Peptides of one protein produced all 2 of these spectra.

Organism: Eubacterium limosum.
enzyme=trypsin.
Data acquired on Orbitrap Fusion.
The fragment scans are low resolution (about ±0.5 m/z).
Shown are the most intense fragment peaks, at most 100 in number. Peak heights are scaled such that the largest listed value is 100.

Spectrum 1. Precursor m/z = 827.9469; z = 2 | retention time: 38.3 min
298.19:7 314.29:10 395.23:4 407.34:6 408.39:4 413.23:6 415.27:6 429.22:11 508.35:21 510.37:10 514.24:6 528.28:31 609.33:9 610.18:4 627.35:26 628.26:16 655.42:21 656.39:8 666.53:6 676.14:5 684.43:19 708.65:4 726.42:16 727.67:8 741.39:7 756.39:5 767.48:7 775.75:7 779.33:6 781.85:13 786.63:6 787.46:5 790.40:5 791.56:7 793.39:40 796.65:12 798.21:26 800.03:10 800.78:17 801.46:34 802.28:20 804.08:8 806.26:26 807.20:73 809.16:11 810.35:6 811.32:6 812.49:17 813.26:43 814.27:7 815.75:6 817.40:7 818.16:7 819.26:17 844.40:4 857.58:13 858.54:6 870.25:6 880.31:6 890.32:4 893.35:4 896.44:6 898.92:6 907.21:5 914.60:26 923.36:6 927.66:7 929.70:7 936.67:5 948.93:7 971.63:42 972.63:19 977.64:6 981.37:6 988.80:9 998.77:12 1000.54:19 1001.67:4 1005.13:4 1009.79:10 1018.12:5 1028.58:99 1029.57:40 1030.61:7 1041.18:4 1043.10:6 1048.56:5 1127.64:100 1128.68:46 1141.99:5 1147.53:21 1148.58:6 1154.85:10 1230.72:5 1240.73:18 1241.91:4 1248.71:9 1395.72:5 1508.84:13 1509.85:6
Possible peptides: {"VDSLIVGGGMAFTFLK": "99%"}
Labelled peaks:
m/z 407.34: y3
m/z 415.27: b4
m/z 508.35: y4
m/z 510.37: b5-H2O
m/z 528.28: b5
m/z 609.33: b6-H2O
m/z 610.18: b6-H2O 13C
m/z 627.35: b6
m/z 655.42: y5
m/z 666.53: b7-H2O
m/z 684.43: b7
m/z 726.42: y6
m/z 741.39: b8
m/z 819.26: p-H2O++
m/z 857.58: y7
m/z 858.54: y7 13C
m/z 896.44: y8-H2O
m/z 914.60: y8
m/z 971.63: y9
m/z 972.63: y9 13C
m/z 1000.54: b11
m/z 1001.67: b11 13C
m/z 1028.58: y10
m/z 1029.57: y10 13C
m/z 1127.64: y11
m/z 1128.68: y11 13C
m/z 1147.53: b12
m/z 1148.58: b12 13C
m/z 1230.72: b13-H2O
m/z 1240.73: y12
m/z 1241.91: y12 13C
m/z 1248.71: b13
m/z 1395.72: b14
m/z 1508.84: b15
m/z 1509.85: b15 13C

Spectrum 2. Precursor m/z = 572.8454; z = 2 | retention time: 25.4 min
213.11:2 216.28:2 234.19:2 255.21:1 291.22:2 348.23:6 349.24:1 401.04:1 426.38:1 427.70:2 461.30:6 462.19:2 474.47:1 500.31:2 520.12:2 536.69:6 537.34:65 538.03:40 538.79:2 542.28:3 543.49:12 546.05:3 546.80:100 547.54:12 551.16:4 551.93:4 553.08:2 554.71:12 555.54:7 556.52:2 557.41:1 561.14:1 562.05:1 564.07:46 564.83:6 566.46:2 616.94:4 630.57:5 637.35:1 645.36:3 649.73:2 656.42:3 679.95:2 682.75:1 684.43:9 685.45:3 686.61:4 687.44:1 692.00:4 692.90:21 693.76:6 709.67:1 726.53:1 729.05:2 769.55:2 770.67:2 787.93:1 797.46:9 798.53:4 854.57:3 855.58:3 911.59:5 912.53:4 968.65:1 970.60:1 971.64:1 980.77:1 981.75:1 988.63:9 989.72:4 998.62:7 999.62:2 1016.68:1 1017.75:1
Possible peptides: {"RPFVAILGGSK": "99%"}
Labelled peaks:
m/z 234.19: y2
m/z 348.23: y4
m/z 461.30: y5
m/z 462.19: y5 13C
m/z 500.31: b4
m/z 564.07: p-H2O++
m/z 645.36: y7
m/z 656.42: a6
m/z 684.43: b6
m/z 685.45: b6 13C
m/z 769.55: a7
m/z 797.46: b7
m/z 798.53: b7 13C
m/z 854.57: b8
m/z 911.59: b9
m/z 988.63: y10
m/z 989.72: y10 13C
m/z 998.62: b10
m/z 999.62: b10 13C

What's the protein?
Phosphoglycerate kinase (pgk, A0ABT5URA6).

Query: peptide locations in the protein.
RPFVAILGGSK (189-199), VDSLIVGGGMAFTFLK (214-229).

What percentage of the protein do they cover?
They cover 7% of the protein, 27 of its 395 residues.